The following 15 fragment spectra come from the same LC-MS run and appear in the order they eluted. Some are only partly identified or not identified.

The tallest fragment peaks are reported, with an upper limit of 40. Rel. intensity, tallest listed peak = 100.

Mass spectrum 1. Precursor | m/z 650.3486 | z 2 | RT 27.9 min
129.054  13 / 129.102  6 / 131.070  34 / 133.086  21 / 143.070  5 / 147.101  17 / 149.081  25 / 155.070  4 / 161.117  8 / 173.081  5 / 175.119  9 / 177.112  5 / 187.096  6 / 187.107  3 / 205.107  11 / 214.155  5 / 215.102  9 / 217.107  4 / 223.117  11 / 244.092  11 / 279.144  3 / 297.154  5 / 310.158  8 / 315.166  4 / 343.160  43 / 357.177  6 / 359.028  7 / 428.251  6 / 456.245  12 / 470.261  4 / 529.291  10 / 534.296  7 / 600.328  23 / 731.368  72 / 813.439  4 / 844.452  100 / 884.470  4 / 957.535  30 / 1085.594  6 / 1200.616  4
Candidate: VDQIIMAK[Biotin]R
ID confidence: fairly high
PTMs: biotinylation on K8 | Precursor mass error: -1.0 ppm | Backbone bonds with an ion: 8 of 8
What each peak is:
  175.12 y1
  187.11 a2
  215.10 b2
  244.09 int(DQ)
  315.17 a3
  343.16 b3
  357.18 int(DQI)
  428.25 a4
  456.25 b4
  470.26 int(DQII)
  529.29 y2
  600.33 y3
  731.37 y4
  844.45 y5
  957.54 y6
  1085.59 y7
  1200.62 y8

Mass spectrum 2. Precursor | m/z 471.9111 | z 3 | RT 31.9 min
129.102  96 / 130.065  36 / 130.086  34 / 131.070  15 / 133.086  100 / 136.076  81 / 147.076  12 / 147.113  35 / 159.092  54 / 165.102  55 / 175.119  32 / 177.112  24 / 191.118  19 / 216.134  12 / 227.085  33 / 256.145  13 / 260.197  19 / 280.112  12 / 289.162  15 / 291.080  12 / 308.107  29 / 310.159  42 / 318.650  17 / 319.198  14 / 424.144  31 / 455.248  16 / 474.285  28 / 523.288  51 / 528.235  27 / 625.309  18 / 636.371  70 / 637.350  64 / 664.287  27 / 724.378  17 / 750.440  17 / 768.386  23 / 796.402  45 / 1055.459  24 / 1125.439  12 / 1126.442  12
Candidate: DK[Biotin]GHIYDVLK
ID confidence: fairly high
PTMs: biotinylation on K2 | Precursor mass error: -0.5 ppm | Backbone bonds with an ion: 5 of 9
What each peak is:
  129.10 y1-18
  130.09 y1-17
  136.08 imm Y
  147.11 y1
  260.20 y2
  528.24 b7^2
  625.31 b9-18^2
  637.35 y5
  664.29 b4
  750.44 y6
  1055.46 b7

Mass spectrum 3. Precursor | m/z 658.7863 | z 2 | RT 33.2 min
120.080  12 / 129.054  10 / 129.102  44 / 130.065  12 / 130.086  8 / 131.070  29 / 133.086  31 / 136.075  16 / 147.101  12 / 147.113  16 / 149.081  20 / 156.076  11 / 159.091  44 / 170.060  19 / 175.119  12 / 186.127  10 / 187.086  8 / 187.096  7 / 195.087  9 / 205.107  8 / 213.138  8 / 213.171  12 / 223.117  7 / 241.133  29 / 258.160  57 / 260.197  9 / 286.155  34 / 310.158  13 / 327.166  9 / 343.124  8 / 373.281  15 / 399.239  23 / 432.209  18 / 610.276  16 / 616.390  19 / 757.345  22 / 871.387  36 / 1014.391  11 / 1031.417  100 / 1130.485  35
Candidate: WVC[Carbamidomethyl]NFC[Carbamidomethyl]FQR
ID confidence: high
PTMs: carbamidomethylation on C3 and carbamidomethylation on C6 | Precursor mass error: -0.7 ppm | Backbone bonds with an ion: 7 of 8
What each peak is:
  120.08 imm F
  159.09 imm W
  175.12 y1
  258.16 a2
  286.16 b2
  610.28 y4
  757.35 y5
  871.39 y6
  1014.39 b7
  1031.42 y7
  1130.49 y8

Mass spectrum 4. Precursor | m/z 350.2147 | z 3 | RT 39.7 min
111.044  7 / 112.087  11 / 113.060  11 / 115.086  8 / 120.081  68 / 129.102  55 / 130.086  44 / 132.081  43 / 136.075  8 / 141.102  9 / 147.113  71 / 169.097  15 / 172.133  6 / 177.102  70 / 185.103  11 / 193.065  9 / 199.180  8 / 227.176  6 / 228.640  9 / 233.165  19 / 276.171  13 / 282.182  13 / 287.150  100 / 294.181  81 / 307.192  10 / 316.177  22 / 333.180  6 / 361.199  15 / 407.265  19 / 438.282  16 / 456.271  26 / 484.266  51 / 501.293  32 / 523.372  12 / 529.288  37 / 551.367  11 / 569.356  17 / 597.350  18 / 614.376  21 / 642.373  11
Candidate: [Carbamidomethyl]-FRPALIFK
ID confidence: medium
What each peak is:
  112.09 imm R-17
  120.08 imm F
  129.10 y1-18
  130.09 y1-17
  141.10 int(PA-28)
  147.11 y1
  169.10 int(PA)
  177.10 a1
  199.18 int(LI-28)
  227.18 int(LI)
  276.17 y2-18
  282.18 int(PAL)
  294.18 y2
  361.20 b2
  407.27 y3
  438.28 int(RPAL)
  501.29 a4
  529.29 b4
  614.38 a5
  642.37 b5

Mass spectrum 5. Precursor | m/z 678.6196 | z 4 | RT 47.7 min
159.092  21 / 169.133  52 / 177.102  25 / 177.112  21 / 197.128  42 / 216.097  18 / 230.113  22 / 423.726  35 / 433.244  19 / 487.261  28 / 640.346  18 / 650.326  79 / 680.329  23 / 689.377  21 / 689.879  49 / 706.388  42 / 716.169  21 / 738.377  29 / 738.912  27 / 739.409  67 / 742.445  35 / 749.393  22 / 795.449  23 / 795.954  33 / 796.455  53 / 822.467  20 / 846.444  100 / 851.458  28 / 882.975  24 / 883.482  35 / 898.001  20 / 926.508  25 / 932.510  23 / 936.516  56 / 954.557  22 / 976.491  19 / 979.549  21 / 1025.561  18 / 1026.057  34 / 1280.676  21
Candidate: FK[Carbamidomethyl]GTVAAEGGFLVVNGQKITVFSER
ID confidence: very low
Alternatives: [Carbamidomethyl]-FKGTVAAEGGFLVVNGQKITVFSER [very low]
What each peak is for the leading candidate:
  689.38 y12^2
  738.38 y6
  738.91 y13^2
  795.45 y14^2
  795.95 y14^2+i
  796.46 y14^2+2i
  846.44 b24^3
  851.46 y7
  979.55 y8
  1026.06 y19^2

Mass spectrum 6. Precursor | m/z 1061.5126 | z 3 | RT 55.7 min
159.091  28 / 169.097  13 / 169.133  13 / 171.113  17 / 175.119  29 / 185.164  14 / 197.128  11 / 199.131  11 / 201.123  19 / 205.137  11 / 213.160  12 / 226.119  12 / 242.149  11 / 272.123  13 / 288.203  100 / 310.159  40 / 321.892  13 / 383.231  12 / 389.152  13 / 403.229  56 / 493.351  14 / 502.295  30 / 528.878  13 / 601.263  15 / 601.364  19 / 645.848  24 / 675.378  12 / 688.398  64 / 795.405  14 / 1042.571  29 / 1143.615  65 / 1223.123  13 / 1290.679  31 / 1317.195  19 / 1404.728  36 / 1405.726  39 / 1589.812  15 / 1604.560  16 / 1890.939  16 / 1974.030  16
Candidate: LVSTMEGLGVDMSGSENANFTK[Biotin]SVVDLR
ID confidence: low
What each peak is:
  171.11 int(GL)
  175.12 y1
  185.16 a2
  213.16 b2
  272.12 int(GVD)
  288.20 y2
  383.23 b4-18
  403.23 y3
  502.30 y4
  601.36 y5
  645.85 y9^2
  688.40 y6
  795.41 y12^2
  1042.57 y7
  1143.62 y8
  1290.68 y9
  1404.73 y10
  1405.73 y10+i
  1589.81 y12

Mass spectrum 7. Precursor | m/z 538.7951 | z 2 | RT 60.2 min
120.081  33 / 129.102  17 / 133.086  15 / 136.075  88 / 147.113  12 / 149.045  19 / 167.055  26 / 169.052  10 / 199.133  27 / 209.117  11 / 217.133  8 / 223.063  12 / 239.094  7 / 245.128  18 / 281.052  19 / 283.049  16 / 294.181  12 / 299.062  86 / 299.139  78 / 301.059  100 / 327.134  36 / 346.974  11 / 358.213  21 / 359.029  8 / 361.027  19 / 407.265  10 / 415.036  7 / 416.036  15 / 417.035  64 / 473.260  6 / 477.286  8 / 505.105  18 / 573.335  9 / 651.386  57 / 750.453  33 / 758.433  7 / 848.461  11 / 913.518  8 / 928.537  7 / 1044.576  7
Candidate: YYVPFLFK
ID confidence: high
PTMs: none | Precursor mass error: +1.3 ppm | Backbone bonds with an ion: 6 of 7
What each peak is:
  120.08 imm F
  129.10 y1-18
  136.08 imm Y
  147.11 y1
  294.18 y2
  299.14 a2
  327.13 b2
  358.21 int(PFL)
  407.27 y3
  651.39 y5
  750.45 y6
  913.52 y7

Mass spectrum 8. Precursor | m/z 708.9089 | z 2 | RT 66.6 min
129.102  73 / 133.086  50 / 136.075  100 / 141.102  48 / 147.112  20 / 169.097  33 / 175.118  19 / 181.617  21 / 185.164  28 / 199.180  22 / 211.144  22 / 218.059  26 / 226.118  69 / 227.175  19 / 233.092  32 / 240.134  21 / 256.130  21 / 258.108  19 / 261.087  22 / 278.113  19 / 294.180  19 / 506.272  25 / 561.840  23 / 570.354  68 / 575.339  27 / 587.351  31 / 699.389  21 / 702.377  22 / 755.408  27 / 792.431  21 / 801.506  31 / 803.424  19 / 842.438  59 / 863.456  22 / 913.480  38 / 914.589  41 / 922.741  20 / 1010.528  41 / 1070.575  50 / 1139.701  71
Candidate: YNPQLLLSILDK
ID confidence: fairly high
PTMs: none | Precursor mass error: +0.6 ppm | Backbone bonds with an ion: 5 of 11
What each peak is:
  129.10 y1-18
  136.08 imm Y
  147.11 y1
  261.09 b2-17
  278.11 b2
  561.84 y10-17^2
  570.35 y10^2
  575.34 y5
  801.51 y7
  914.59 y8
  1139.70 y10

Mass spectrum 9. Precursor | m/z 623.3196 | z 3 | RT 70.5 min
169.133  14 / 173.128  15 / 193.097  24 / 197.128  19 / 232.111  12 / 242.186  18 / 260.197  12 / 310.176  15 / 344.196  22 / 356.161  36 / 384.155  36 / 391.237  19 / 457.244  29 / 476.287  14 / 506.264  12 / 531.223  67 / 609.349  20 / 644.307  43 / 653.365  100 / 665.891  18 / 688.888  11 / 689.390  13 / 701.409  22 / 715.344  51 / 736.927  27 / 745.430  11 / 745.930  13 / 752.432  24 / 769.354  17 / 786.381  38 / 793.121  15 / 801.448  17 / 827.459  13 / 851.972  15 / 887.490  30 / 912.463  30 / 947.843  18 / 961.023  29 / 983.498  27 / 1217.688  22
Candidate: [Carbamidomethyl]-YYFIAAVAC[Carbamidomethyl]VPVFYK
ID confidence: medium
What each peak is:
  169.13 int(VP-28)
  193.10 a1
  197.13 int(VP)
  310.18 y2
  344.20 int(PVF)
  356.16 a2
  384.16 b2
  457.24 y3
  531.22 b3
  644.31 b4
  653.37 y5
  715.34 b5
  752.43 y6
  786.38 b6
  912.46 y7
  983.50 y8

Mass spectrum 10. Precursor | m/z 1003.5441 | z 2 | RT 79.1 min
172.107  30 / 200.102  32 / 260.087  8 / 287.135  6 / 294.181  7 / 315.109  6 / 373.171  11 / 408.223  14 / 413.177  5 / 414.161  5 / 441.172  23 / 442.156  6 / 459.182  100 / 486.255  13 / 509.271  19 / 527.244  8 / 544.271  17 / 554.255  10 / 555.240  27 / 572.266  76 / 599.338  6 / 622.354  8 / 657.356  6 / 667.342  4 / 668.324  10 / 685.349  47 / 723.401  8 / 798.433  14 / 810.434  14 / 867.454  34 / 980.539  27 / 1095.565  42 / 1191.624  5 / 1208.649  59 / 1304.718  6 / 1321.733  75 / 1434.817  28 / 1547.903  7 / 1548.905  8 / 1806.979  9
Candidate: unidentified

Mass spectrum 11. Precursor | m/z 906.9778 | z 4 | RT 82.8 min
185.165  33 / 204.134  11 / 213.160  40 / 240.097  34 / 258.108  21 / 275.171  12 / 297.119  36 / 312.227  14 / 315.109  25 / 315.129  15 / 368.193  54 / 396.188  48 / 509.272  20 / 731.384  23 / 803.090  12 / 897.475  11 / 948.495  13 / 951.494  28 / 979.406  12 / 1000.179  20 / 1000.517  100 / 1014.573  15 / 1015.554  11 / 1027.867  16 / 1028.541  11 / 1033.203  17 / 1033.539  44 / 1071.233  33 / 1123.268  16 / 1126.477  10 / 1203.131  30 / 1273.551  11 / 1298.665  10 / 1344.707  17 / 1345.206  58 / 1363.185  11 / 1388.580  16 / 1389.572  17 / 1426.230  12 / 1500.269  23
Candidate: EQGVLVFYNGLSASVLRQLTYSTARFGVYEAGK at M+1
ID confidence: fairly high
PTMs: none | Backbone bonds with an ion: 8 of 32
What each peak is:
  204.13 y2
  240.10 b2-18
  258.11 b2
  275.17 y3
  297.12 b3-18
  312.23 int(VLV)
  315.13 b3
  396.19 b4-18
  509.27 b5-18
  1000.18 y27^3
  1000.52 y27^3+i
  1033.20 y28^3
  1033.54 y28^3+i
  1344.71 y25^2
  1345.21 y25^2+i
  1426.23 y26^2

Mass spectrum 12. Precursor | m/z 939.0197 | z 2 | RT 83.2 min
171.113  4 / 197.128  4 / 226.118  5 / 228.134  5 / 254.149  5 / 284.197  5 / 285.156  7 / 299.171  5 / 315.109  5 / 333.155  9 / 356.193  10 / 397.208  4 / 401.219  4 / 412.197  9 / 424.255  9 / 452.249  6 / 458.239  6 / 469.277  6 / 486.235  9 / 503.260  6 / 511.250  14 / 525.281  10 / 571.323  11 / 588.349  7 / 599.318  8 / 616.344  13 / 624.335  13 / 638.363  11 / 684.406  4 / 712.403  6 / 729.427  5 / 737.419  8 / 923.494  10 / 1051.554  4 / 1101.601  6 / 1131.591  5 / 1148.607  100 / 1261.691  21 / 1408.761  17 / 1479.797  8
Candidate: LGLNAFLPQWLINSYK
ID confidence: high
PTMs: none | Precursor mass error: +0.1 ppm | Backbone bonds with an ion: 12 of 15
What each peak is:
  171.11 b2
  226.12 int(PQ)
  228.13 int(LN)
  284.20 b3
  285.16 int(GLN)
  299.17 int(LNA)
  333.16 int(NAF)
  356.19 int(GLNA)
  397.21 y3
  412.20 int(PQW)
  452.25 b5-17
  469.28 b5
  511.25 y4
  525.28 int(LPQW)
  588.35 a6
  599.32 b6-17
  616.34 b6
  624.34 y5
  638.36 int(PQWLI)
  712.40 b7-17
  729.43 b7
  737.42 y6
  923.49 y7
  1051.55 y8
  1131.59 y9-17
  1148.61 y9
  1261.69 y10
  1408.76 y11
  1479.80 y12

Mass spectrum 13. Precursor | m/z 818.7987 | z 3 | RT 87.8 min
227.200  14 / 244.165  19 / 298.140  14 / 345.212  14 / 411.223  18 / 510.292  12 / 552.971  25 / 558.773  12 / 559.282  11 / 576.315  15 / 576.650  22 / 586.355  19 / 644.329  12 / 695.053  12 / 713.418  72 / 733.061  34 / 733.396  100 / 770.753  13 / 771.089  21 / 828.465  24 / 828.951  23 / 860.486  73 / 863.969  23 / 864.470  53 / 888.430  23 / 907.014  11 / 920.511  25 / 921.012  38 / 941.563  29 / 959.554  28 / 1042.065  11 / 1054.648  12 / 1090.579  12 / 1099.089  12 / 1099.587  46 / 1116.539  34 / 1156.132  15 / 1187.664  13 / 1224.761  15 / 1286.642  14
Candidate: IGRGNGFADLDIGLLIELGAITPK at M+1
ID confidence: fairly high
PTMs: none | Backbone bonds with an ion: 9 of 23
What each peak is:
  244.17 y2
  345.21 y3
  558.77 b11^2
  586.36 y6
  888.43 b9
  941.56 y9
  1054.65 y10
  1116.54 b11
  1224.76 y12
  1286.64 b13

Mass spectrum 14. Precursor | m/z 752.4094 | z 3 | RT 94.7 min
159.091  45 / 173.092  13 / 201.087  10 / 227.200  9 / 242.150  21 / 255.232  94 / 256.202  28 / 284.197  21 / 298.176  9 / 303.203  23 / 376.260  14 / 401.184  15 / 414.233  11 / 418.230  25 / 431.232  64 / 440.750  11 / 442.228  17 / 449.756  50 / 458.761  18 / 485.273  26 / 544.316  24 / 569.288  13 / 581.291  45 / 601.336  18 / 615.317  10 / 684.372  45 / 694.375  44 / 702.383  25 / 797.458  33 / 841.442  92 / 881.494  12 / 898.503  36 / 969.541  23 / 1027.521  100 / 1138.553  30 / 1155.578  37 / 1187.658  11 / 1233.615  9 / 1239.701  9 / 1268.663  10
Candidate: [Carbamidomethyl]-IIM[Oxidation]IGTLTALQWFIYDGVK
ID confidence: medium
What each peak is:
  159.09 imm W
  173.09 int(TA)
  242.15 int(LQ)
  256.20 a2
  284.20 b2
  303.20 y3
  414.23 int(TALQ)
  418.23 y4
  431.23 b3
  544.32 b4
  569.29 y9-18^2
  581.29 y5
  601.34 b5
  684.37 b6-18
  694.38 y6
  702.38 b6
  797.46 b7-18
  841.44 y7
  898.50 b8-18
  969.54 b9-18
  1027.52 y8
  1138.55 y9-17
  1155.58 y9
  1268.66 y10

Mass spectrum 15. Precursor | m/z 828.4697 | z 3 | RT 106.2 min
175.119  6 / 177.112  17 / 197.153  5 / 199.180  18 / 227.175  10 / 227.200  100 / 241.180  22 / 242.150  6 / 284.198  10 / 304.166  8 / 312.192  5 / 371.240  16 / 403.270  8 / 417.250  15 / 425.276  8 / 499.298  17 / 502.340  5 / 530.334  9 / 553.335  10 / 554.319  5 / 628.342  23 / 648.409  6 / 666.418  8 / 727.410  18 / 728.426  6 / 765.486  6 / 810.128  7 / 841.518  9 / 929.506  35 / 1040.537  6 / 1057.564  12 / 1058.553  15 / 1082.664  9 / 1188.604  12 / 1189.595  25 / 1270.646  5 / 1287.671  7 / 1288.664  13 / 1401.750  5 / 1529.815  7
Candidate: IIGFVPTILQIVMQ[Deamidated]TTVEQPVR
ID confidence: fairly high
PTMs: deamidation on Q14 | Precursor mass error: +0.1 ppm | Backbone bonds with an ion: 14 of 21
What each peak is:
  175.12 y1
  199.18 a2
  227.18 b2
  242.15 int(LQ)
  284.20 b3
  304.17 int(GFV)
  312.19 int(PTI)
  371.24 y3
  417.25 int(IGFV)
  425.28 int(PTIL)
  499.30 y4
  502.34 a5
  530.33 b5
  553.34 int(PTILQ)
  628.34 y5
  666.42 int(PTILQI)
  727.41 y6
  841.52 b8
  929.51 y8
  1040.54 y9-18
  1058.55 y9
  1082.66 b10
  1189.60 y10
  1270.65 y11-18
  1288.66 y11
  1401.75 y12

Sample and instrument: Origin (species): Drosophila melanogaster. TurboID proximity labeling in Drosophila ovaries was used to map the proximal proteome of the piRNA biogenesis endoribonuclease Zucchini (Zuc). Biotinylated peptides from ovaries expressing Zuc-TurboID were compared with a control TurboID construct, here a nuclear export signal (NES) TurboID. Sample conditions: material: ovary; extract: streptavidin-enriched biotinylated peptides. Digestion was done with trypsin. Instrument: Orbitrap Eclipse (fragmentation by HCD).